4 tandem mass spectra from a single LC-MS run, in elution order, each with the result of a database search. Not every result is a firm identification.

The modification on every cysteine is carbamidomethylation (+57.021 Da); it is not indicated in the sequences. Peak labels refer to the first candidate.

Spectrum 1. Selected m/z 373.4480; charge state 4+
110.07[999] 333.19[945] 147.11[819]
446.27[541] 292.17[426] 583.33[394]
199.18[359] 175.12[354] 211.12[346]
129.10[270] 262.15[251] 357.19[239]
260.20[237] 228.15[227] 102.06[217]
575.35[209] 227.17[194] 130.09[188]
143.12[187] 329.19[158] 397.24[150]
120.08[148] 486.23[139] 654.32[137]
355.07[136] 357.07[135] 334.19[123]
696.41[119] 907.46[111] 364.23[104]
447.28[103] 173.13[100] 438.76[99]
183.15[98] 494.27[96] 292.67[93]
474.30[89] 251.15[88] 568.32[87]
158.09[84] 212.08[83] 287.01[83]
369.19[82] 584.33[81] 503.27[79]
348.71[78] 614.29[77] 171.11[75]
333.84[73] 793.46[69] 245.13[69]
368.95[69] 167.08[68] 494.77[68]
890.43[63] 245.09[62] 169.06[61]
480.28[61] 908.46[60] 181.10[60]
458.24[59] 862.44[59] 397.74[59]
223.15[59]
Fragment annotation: -
Interpretation: unassigned

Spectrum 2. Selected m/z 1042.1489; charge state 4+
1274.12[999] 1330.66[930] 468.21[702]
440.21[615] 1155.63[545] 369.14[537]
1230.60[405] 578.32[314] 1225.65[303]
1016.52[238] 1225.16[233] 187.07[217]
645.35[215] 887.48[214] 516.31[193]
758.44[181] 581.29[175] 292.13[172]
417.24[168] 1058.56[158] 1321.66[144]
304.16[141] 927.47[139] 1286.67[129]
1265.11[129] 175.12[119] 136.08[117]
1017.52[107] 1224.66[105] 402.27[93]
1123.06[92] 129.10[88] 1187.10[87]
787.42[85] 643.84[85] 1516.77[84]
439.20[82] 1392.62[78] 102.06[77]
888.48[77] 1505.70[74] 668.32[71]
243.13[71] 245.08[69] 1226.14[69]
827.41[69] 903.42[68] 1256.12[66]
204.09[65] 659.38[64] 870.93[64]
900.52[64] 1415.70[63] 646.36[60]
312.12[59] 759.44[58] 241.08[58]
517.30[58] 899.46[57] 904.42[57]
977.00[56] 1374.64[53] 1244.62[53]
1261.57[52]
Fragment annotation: 369.14 is y7(2+) | 1058.56 is b9 | 1225.65 is b20(2+) | 129.10 is y1-18
Interpretation: TCADSDFTCDNGHCIPERWKCDGEEECPDGSDESK with an M+2 precursor [very low, 35%]; else TCADSDFTCDN(+0.98)GHCIPERWKCDGEEECPDGSDESK with an M+1 precursor [very low, 10%]; else another sequence or form [low, 55%]
Deamidation and a 13C precursor both add about 1 Da.

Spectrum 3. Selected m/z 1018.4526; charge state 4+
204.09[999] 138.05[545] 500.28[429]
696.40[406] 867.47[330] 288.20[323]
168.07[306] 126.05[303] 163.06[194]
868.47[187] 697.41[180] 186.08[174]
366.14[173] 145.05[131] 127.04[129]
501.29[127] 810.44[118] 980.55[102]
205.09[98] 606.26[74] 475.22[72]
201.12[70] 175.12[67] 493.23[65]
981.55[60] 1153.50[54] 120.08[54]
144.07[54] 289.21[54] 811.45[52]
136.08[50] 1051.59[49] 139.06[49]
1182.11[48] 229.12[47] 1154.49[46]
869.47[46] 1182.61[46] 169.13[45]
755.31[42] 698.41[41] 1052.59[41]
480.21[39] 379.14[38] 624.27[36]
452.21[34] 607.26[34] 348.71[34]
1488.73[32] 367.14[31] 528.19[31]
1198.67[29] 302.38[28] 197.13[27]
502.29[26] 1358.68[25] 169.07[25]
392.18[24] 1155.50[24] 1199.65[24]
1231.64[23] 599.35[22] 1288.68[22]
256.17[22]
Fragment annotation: 175.12 is y1 +R | 197.13 is y3(2+) +SM | 480.21 is y4 +S | 624.27 is y6 +SG | 810.44 is y7 +W | 201.12 is b2 +TV | 288.20 is y2-18 | 606.26 is y6-18 | 120.08 is immonium F | 811.45 is y7 13C
Interpretation: TVTAREWRCCPGHSGVTCEEGSPGFLEPTWSGSSMR with an M+2 precursor [fairly high, 90%]
Backbone bonds with an ion: 6 of 35
Residues whose order the peaks leave open: T1-V2, T3-T29, S31-G32, S34-M35

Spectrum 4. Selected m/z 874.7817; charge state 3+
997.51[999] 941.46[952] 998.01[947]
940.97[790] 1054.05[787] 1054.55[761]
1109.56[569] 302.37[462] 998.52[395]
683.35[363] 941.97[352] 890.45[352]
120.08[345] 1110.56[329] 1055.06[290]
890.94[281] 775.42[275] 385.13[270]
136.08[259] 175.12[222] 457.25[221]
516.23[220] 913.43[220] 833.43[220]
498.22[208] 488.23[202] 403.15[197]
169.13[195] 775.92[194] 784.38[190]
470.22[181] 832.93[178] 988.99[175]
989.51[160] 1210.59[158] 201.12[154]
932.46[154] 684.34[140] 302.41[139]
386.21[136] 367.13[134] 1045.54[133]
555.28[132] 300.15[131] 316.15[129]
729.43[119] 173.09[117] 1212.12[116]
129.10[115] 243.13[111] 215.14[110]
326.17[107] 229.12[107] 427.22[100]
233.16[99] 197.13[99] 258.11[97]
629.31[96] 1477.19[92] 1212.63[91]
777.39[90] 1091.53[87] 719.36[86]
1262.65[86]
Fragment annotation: -
Interpretation: unassigned

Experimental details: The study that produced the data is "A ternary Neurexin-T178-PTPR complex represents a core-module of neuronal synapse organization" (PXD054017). The study covers Mus musculus and Rattus norvegicus. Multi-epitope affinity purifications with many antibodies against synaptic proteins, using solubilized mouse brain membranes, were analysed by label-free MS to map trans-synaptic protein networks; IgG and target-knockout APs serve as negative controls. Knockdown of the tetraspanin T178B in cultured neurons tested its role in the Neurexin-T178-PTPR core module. The digesting enzyme was trypsin. The fragments were produced by HCD. MS2 resolution: low (0.5 m/z tolerance).